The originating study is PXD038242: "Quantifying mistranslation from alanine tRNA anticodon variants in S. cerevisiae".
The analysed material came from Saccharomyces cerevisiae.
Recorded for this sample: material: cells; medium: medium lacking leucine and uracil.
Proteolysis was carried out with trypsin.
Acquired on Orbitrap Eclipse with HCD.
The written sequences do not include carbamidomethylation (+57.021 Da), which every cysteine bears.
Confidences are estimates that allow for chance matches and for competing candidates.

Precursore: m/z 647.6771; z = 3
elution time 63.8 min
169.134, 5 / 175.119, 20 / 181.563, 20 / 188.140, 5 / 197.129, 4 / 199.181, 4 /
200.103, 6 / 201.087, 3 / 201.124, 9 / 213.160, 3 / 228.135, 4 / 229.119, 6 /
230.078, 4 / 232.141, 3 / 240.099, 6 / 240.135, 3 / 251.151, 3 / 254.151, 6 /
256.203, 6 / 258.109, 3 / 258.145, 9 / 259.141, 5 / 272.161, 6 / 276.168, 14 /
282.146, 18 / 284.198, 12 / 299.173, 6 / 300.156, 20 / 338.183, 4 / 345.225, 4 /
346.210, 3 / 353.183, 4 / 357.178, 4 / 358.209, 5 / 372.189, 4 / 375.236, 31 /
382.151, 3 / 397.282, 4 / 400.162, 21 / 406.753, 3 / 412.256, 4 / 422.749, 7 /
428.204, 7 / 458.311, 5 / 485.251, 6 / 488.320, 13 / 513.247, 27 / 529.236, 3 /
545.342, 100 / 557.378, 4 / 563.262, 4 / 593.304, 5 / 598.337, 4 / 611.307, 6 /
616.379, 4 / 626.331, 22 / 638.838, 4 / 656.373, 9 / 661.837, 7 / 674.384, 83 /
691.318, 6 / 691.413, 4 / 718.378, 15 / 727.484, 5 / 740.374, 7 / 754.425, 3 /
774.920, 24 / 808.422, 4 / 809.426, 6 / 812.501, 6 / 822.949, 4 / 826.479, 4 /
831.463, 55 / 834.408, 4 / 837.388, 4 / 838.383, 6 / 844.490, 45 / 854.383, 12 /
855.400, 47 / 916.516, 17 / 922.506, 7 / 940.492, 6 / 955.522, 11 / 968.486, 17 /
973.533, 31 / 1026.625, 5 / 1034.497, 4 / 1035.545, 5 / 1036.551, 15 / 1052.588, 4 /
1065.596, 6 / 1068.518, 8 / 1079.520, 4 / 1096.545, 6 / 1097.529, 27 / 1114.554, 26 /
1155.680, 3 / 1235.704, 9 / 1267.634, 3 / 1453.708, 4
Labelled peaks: 175.12 is y1 | 276.17 is y2 | 375.24 is y3 | 488.32 is y4 | 545.34 is y5 | 674.38 is y6 | 844.49 is y7 | 422.75 is y7^2 | 973.53 is y8 | 400.16 is b3 | 513.25 is b4 | 626.33 is b5 | 740.37 is b6 | 855.40 is b7 | 428.20 is b7^2 | 968.49 is b8 | 1097.53 is b9 | 1267.63 is b10 | 1453.71 is b12 | 259.14 is y2-17 | 358.21 is y3-17 | 656.37 is y6-18 | 826.48 is y7-18 | 955.52 is y8-18 | 382.15 is b3-18 | 837.39 is b7-18 | 1079.52 is b9-18 | 485.25 is a4 | 598.34 is a5 | 940.49 is a8 | 201.12 is internal-VT | 213.16 is internal-IV | 228.14 is internal-IN | 229.12 is internal-DL | 230.08 is internal-ND | 251.15 is internal-HL | 272.16 is internal-EK(ac)-28 | 282.15 is internal-EK(ac)-18 | 300.16 is internal-EK(ac) | 357.18 is internal-K(ac)EG
Possible sequences:
1. FDHLINDLEK(ac)EGIVTR: near certain, 99%
Mods: acetylation on K10; Explained intensity: 60%; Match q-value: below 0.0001; Neutral mass: 1940.009 Da; Residues whose order the peaks leave open: F1-H3